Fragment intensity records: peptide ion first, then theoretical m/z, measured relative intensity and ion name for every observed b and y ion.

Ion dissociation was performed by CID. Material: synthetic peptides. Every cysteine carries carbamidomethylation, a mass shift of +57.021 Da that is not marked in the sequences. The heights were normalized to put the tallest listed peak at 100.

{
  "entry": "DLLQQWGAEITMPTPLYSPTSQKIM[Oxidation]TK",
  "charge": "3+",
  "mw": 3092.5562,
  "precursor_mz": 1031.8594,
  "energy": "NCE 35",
  "ions": [[342.202, 2, "b3"], [470.261, 4, "b4"], [508.280, 2, "y4"], [525.287, 2, "y9++"], [568.803, 6, "y10++"], [598.320, 6, "b5"], [636.375, 2, "y5"], [650.334, 4, "y11++"], [755.403, 17, "y13++"], [784.399, 19, "b6"], [805.927, 5, "y14++"], [841.420, 4, "b7"], [851.466, 2, "y7"], [854.453, 66, "y15++"], [912.457, 17, "b8"], [919.973, 38, "y16++"], [952.513, 2, "y8"], [970.497, 59, "y17++"], [1041.500, 4, "b9"], [1049.566, 4, "y9"], [1091.560, 34, "y19++"], [1127.079, 20, "y20++"], [1136.598, 6, "y10"], [1154.584, 15, "b10"], [1155.590, 100, "y21++"], [1248.629, 61, "y22++"], [1255.632, 11, "b11"], [1293.649, 2, "b23++"], [1299.661, 3, "y11"], [1312.659, 28, "y23++"], [1350.191, 1, "b24++"], [1376.688, 9, "y24++"], [1386.672, 6, "b12"], [1423.709, 2, "b25++"], [1433.230, 2, "y25++"], [1489.772, 2, "y26++"], [1509.798, 3, "y13"], [1584.773, 2, "b14"], [1707.899, 2, "y15"]]
}

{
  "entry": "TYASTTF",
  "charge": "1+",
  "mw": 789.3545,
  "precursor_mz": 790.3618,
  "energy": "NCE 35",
  "ions": [[265.118, 14, "b2"], [267.134, 11, "y2"], [336.155, 16, "b3"], [368.182, 5, "y3"], [423.187, 14, "b4"], [455.214, 38, "y4"], [524.235, 49, "b5"], [526.251, 51, "y5"], [625.283, 100, "b6"]]
}

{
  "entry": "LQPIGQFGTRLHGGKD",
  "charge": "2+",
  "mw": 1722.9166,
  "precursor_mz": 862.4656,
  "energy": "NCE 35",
  "ions": [[376.183, 3, "y4"], [513.242, 3, "y5"], [626.326, 3, "y6"], [636.826, 4, "y12++"], [703.389, 2, "b13++"], [731.899, 1, "b14++"], [741.894, 100, "y14++"], [782.427, 1, "y7"], [784.435, 1, "b7"], [795.947, 21, "b15++"], [805.924, 4, "y15++"], [841.457, 1, "b8"], [940.496, 4, "y9"], [942.504, 1, "b9"], [1087.564, 4, "y10"], [1098.605, 2, "b10"], [1211.690, 3, "b11"], [1272.644, 6, "y12"], [1348.748, 5, "b12"], [1482.781, 8, "y14"]]
}

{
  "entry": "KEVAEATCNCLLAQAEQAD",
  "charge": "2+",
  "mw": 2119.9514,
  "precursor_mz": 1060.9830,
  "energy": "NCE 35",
  "ions": [[333.140, 5, "y3"], [357.213, 4, "b3"], [428.250, 5, "b4"], [462.183, 4, "y4"], [533.220, 12, "y5"], [557.293, 11, "b5"], [582.245, 2, "b10++"], [628.330, 17, "b6"], [638.787, 5, "b11++"], [661.279, 19, "y6"], [695.329, 4, "b12++"], [729.378, 15, "b7"], [730.847, 5, "b13++"], [732.316, 31, "y7"], [794.877, 5, "b14++"], [830.395, 9, "b15++"], [845.400, 16, "y8"], [889.408, 16, "b8"], [894.916, 10, "b16++"], [958.484, 28, "y9"], [994.464, 78, "b18++"], [1003.451, 24, "b9"], [1118.515, 6, "y10"], [1163.482, 13, "b10"], [1232.558, 12, "y11"], [1276.566, 41, "b11"], [1389.650, 100, "b12"], [1392.588, 11, "y12"], [1460.687, 65, "b13"], [1493.636, 15, "y13"], [1564.673, 12, "y14"], [1588.746, 50, "b14"], [1659.783, 25, "b15"], [1693.716, 7, "y15"], [1764.753, 7, "y16"], [1788.825, 23, "b16"], [1863.821, 2, "y17"]]
}

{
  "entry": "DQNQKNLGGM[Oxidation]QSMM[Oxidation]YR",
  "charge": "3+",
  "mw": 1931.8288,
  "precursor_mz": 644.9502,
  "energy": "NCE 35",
  "ions": [[244.093, 10, "b2"], [338.182, 10, "y2"], [416.178, 7, "y6++"], [449.723, 3, "b8++"], [478.233, 3, "b9++"], [485.218, 3, "y3"], [486.194, 10, "b4"], [489.696, 14, "y7++"], [518.206, 17, "y8++"], [546.717, 28, "y9++"], [551.751, 10, "b10++"], [603.259, 21, "y10++"], [614.289, 24, "b5"], [615.780, 24, "b11++"], [616.258, 34, "y4"], [659.296, 7, "b12++"], [660.281, 7, "y11++"], [703.290, 38, "y5"], [724.328, 34, "y12++"], [728.332, 10, "b6"], [788.357, 28, "y13++"], [798.334, 14, "b14++"], [831.349, 28, "y6"], [841.416, 14, "b7"], [845.379, 100, "y14++"], [879.866, 21, "b15++"], [898.438, 14, "b8"], [955.459, 7, "b9"], [1035.406, 7, "y8"], [1092.427, 7, "y9"]]
}

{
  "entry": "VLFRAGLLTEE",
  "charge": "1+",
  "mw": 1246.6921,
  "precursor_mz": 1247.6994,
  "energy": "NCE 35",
  "ions": [[516.329, 13, "b4"], [587.366, 5, "b5"], [644.388, 2, "b6"], [732.377, 2, "y7"], [757.472, 8, "b7"], [870.556, 8, "b8"], [888.479, 12, "y8"], [971.604, 9, "b9"], [1035.547, 13, "y9"], [1100.646, 100, "b10"], [1148.631, 2, "y10"]]
}

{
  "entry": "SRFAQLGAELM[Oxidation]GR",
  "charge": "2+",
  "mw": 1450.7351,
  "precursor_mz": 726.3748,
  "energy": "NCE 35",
  "ions": [[232.140, 6, "y2"], [244.140, 13, "b2"], [346.673, 9, "y6++"], [375.184, 4, "y7++"], [379.176, 6, "y3"], [380.709, 8, "b7++"], [391.209, 6, "b3"], [416.227, 2, "b8++"], [431.726, 4, "y8++"], [462.246, 11, "b4"], [480.749, 6, "b9++"], [492.260, 47, "y4"], [495.755, 9, "y9++"], [531.274, 4, "y10++"], [537.291, 8, "b10++"], [590.305, 19, "b5"], [604.808, 13, "y11++"], [621.302, 21, "y5"], [639.319, 21, "b12++"], [682.859, 47, "y12++"], [692.340, 9, "y6"], [703.389, 83, "b6"], [749.361, 43, "y7"], [760.410, 8, "b7"], [831.447, 19, "b8"], [862.445, 28, "y8"], [960.490, 100, "b9"], [990.504, 13, "y9"], [1061.541, 11, "y10"], [1073.574, 26, "b10"], [1208.609, 30, "y11"], [1220.609, 8, "b11"], [1277.631, 17, "b12"]]
}

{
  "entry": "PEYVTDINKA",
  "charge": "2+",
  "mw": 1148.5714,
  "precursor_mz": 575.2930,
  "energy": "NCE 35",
  "ions": [[218.150, 6, "y2"], [227.103, 40, "b2"], [332.193, 9, "y3"], [390.166, 31, "b3"], [445.277, 26, "y4"], [462.245, 6, "y8++"], [489.234, 29, "b4"], [530.769, 6, "b9++"], [560.304, 23, "y5"], [590.282, 9, "b5"], [661.352, 49, "y6"], [705.309, 34, "b6"], [760.420, 37, "y7"], [818.393, 14, "b7"], [923.483, 100, "y8"], [932.436, 17, "b8"], [1052.526, 11, "y9"]]
}